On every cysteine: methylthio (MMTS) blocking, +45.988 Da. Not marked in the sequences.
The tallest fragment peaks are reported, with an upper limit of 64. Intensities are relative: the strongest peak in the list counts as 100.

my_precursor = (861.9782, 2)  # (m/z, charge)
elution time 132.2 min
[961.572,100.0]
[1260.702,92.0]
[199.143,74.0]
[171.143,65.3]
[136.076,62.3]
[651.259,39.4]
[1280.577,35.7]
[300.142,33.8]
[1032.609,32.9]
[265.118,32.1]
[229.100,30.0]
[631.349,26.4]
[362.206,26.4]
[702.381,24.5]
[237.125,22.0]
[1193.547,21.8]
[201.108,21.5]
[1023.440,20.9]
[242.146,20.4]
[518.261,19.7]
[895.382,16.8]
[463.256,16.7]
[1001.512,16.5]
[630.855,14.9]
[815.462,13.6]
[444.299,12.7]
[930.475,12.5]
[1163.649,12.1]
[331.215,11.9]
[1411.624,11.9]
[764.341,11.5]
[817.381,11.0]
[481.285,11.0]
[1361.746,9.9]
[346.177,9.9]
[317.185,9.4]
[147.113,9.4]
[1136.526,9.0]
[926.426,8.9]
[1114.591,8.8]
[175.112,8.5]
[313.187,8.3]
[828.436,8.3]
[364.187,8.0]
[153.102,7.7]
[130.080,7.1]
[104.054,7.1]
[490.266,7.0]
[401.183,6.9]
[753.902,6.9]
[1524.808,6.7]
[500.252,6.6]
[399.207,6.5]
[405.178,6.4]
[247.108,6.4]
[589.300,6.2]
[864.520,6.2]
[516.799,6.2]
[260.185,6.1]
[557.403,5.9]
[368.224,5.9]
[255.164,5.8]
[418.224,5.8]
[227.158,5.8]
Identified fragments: 147.113 [y1] | 557.403 [y5] | 864.520 [y8] | 961.572 [y9] | 481.285 [y9++] | 1032.609 [y10] | 1163.649 [y11] | 1260.702 [y12] | 630.855 [y12++] | 1361.746 [y13] | 1524.808 [y14] | 199.143 [b2] | 362.206 [b3] | 463.256 [b4] | 753.902 [y14-H2O++] | 201.108 [int(PM-CO)] | 229.100 [int(PM)] | 237.125 [int(YT-CO)] | 247.108 [int(YT-H2O)] | 265.118 [int(YT)] | 346.177 [int(VYT-H2O)] | 364.187 [int(VYT)] | 401.183 [int(TPMA)] | 405.178 [int(PGSY)] | 518.261 [int(PGSYL)] | 631.349 [int(PGSYLI)] | 104.054 [immonium M] | 136.076 [immonium Y]
Candidate peptides:
  VVYTPMAPGSYLIAIK: near certain, 99%
Formula: C82H131N17O21S
Calculated monoisotopic mass: 1721.9426 Da
Precursor error: -0.4 ppm
Bonds covered: 9 of 15
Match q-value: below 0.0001
Source protein: Filamin (Q90WF1)
Protein positions: 2434-2449
Precursor neutral mass: 1721.942 Da

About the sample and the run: The sample material stems from Gallus gallus. Conditions of this sample: strain: specific-pathogen-free White Leghorn; material: spleen; time: 4 days post-infection. Protease: trypsin. Recorded on Q Exactive.